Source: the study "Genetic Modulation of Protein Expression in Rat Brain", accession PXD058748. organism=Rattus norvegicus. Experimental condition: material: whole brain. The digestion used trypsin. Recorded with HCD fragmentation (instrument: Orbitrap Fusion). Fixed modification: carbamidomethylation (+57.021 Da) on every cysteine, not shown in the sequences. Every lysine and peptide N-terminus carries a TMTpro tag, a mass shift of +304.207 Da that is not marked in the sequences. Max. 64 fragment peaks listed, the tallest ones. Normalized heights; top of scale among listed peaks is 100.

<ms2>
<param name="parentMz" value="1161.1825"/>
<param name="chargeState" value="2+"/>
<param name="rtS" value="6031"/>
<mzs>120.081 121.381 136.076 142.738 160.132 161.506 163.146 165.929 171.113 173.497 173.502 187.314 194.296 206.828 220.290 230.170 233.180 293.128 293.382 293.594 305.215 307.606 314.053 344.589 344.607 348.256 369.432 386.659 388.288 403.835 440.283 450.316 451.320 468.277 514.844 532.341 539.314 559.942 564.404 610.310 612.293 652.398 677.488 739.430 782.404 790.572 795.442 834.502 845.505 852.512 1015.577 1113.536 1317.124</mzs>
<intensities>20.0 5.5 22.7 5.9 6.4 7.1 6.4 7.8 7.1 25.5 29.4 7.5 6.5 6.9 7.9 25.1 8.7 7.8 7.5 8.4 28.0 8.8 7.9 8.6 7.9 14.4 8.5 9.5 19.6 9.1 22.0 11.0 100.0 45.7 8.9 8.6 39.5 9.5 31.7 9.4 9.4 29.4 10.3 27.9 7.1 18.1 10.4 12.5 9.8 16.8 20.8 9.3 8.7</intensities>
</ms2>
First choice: YALSLYTQATDLLIK
Assignment confidence: confident, 99%
PTMs: only the fixed ones | Calculated monoisotopic mass: 2320.3539 Da | Precursor mass error: -1.5 ppm | Share of listed intensity explained: 51% | Cleavages seen: 10 of 14 | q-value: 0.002 | Residues whose order the peaks leave open: T7-D11
Peaks accounted for: 136.076 = imm. Y; 305.215 = tag ion; 440.283 = a1; 451.320 = y1; 468.277 = b1; 539.314 = b2; 564.404 = y2; 652.398 = b3; 677.488 = y3; 739.430 = b4; 790.572 = y4; 834.502 = b5-H2O; 852.512 = b5; 1015.577 = b6